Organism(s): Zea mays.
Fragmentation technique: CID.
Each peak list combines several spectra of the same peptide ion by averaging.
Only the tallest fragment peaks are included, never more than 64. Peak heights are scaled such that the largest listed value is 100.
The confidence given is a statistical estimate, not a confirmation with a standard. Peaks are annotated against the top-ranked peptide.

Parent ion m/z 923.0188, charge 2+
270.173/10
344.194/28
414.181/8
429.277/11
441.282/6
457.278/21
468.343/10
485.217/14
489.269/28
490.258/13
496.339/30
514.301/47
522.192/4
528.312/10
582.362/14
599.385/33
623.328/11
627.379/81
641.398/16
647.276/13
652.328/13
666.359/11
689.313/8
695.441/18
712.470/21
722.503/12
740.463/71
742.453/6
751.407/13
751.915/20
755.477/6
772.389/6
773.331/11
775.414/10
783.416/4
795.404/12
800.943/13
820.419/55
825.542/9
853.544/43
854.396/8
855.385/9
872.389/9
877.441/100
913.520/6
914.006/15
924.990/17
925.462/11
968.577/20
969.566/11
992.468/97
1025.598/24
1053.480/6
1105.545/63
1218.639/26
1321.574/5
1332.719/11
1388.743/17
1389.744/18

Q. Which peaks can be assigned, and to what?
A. y5 (489.269); y6 (652.328); y8 (820.419); y9 (877.441); y10 (992.468); y11 (1105.545); y12 (1218.639); y13 2+ (666.359); y14 (1388.743); y15 2+ (751.407); y16 2+ (800.943); b3 (344.194); b4 (457.278); b5 (514.301); b6 (627.379); b7 (740.463); b8 (853.544); b9 (968.577); b10 (1025.598); a4 (429.277); a6 (599.385); a7 (712.470); a8 (825.542); precursor-H2O 2+ (914.006); VLG internal (270.173); y15 2+ isotope (751.915); b9 isotope (969.566); y14 isotope (1389.744)

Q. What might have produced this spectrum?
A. LMVLGLLLDGPAYSAGVR 99%

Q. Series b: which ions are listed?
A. b3, b4, b5, b6, b7, b8, b9 and b10.

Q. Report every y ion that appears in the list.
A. y5, y6, y8, y9, y10, y11, y12, y13, y14, y15 and y16.

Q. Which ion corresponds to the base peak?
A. mz=877.441; ion=y9; description=the last 9 residues (GPAYSAGVR), charge 1+

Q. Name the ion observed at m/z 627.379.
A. Identity of m/z 627.379: b6 - the first 6 residues (LMVLGL), charge 1+.